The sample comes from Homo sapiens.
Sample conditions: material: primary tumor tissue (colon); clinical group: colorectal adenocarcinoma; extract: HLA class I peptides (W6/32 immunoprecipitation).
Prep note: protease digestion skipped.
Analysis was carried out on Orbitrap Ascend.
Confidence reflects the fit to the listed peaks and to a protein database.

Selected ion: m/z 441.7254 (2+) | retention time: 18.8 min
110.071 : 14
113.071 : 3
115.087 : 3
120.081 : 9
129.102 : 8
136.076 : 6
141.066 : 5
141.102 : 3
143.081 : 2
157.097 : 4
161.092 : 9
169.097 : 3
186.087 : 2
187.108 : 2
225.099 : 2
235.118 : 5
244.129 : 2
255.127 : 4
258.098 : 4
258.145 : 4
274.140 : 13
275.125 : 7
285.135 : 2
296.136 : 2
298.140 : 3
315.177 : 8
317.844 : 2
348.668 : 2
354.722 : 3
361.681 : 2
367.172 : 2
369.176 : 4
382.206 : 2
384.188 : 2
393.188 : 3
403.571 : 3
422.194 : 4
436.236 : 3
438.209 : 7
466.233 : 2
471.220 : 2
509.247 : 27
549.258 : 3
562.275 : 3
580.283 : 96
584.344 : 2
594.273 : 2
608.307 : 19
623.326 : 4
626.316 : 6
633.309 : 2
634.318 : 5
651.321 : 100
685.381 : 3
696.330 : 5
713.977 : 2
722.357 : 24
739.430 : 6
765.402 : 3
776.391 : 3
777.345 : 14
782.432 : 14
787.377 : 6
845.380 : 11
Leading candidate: HSAAAAAAAAA
Certainty: confident
Modified residues: none; Elemental formula: C36H59N13O13; Intensity explained: 57%; Cleavages seen: 8 of 10; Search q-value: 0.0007; Measured neutral mass: 881.436 Da
Fragment annotation: y2 = 161.09, b2 = 225.10, b3 = 296.14, b4 = 367.17, b5 = 438.21, b6 = 509.25, b6++ = 255.13, b7 = 580.28, b8 = 651.32, b9 = 722.36, b9++ = 361.68, y2-H2O = 143.08, b7-H2O = 562.28, b8-H2O = 633.31, a8 = 623.33, imm H = 110.07